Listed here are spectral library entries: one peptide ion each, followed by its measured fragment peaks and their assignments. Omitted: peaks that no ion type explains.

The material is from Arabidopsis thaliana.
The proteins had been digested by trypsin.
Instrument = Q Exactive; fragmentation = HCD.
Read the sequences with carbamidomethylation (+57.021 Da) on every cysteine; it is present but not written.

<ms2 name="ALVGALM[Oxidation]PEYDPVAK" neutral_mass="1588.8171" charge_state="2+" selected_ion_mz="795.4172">
<mzs>129.102 136.076 147.113 157.133 185.128 218.149 228.133 242.149 268.164 284.197 313.223 341.218 384.259 389.184 412.259 414.270 497.343 505.193 525.337 529.295 608.375 672.377 692.356 701.312 918.454 1001.493 1065.491 1114.575 1178.569 1242.635 1306.629</mzs>
<intensities>112 77 71 191 342 121 104 127 69 55 49 160 84 129 165 599 51 122 70 96 61 72 66 48 999 106 197 89 94 86 108</intensities>
<annotation>"y1-H2O" "Imm-Y" "y1" "a2" "b2" "y2" "internal VGA" "internal GAL" "internal PVA" "b3" "a4" "b4" "a5" "internal GALM[Oxidation]" "b5" "y4" "a6" "internal PEYD" "b6" "y5" "b7-CH4SO" "b7" "y6" "internal PEYDPV" "y8" "y9-CH4SO" "y9" "y10-CH4SO" "y10" "y12-CH4SO" "y12"</annotation>
</ms2>
Probability: 99%

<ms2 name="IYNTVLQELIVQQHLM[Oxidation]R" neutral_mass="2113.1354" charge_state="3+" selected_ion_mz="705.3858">
<mzs>136.075 175.118 198.087 201.123 216.097 228.133 230.114 242.149 249.159 258.108 277.153 278.112 297.155 315.164 322.153 371.191 371.239 391.195 435.237 474.232 484.273 492.244 508.299 572.296 636.351 641.847 700.350 730.418 762.424 762.922 828.413 863.480 887.495 919.488 927.480 976.558 1040.571 1089.641 1153.649 1282.675 1410.737 1523.815</mzs>
<intensities>972 175 86 154 212 105 91 168 999 111 387 218 205 161 113 243 98 129 111 102 135 115 106 212 99 115 150 121 244 293 272 260 98 101 436 157 227 124 135 173 117 110</intensities>
<annotation>"Imm-Y" "y1" "internal NT-H2O" "internal TV" "internal NT" "internal VQ" "internal QE-CO" "internal LQ" "a2" "internal QE" "b2" "internal YN" "internal NTV-H2O" "internal NTV" "y2" "internal LQE" "y3-CH4SO" "b3" "y3" "b4-H2O" "internal LQEL" "b4" "y4-CH4SO" "y4" "y5-CH4SO" "y10 2+" "y5" "y12-CH4SO 2+" "y12 2+" "y12 2+ iso1" "y6" "y7-CH4SO" "y15-CH4SO 2+" "y15 2+" "y7" "y8-CH4SO" "y8" "y9-CH4SO" "y9" "y10" "y11" "y12"</annotation>
</ms2>
Probability: 99%

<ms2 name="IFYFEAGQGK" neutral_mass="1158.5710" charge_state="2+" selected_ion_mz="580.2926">
<mzs>120.081 129.102 136.075 147.112 204.134 233.164 261.160 277.118 283.143 311.138 389.216 424.223 440.181 460.250 589.291 736.360 882.400 899.423 1046.493</mzs>
<intensities>999 193 583 54 76 716 389 78 164 97 146 47 56 230 236 393 47 639 157</intensities>
<annotation>"Imm-F" "y1-H2O" "Imm-Y" "y1" "y2" "a2" "b2" "internal FE" "internal FY-CO" "internal FY" "y4" "b3" "internal YFE" "y5" "y6" "y7" "y8-NH3" "y8" "y9"</annotation>
</ms2>
Probability: 99%